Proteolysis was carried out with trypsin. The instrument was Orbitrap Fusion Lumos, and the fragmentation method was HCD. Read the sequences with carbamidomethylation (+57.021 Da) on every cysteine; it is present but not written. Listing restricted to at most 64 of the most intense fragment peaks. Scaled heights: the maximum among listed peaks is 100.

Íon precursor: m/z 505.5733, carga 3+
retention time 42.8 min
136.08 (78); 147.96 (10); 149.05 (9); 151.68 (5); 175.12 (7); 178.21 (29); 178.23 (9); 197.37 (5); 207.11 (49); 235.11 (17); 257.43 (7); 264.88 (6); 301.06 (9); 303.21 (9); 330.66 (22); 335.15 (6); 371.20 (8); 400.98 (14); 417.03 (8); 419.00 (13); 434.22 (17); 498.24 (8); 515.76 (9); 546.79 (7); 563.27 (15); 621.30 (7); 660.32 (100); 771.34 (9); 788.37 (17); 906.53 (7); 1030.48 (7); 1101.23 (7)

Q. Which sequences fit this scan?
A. {"YAYSK[GG]QPEVCR": 0.99}

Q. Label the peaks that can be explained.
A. 136.08 immonium Y, 175.12 y1, 207.11 a2, 235.11 b2, 330.66 y5^2, 335.15 y2, 371.20 internal K[GG]Q, 434.22 y3, 515.76 y7^2, 563.27 y4, 621.30 internal YSK[GG]Q, 660.32 y5, 771.34 y6-17, 788.37 y6

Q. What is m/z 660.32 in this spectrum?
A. m/z 660.32 is identified as y5, representing the last 5 residues (PEVCR), charge 1+.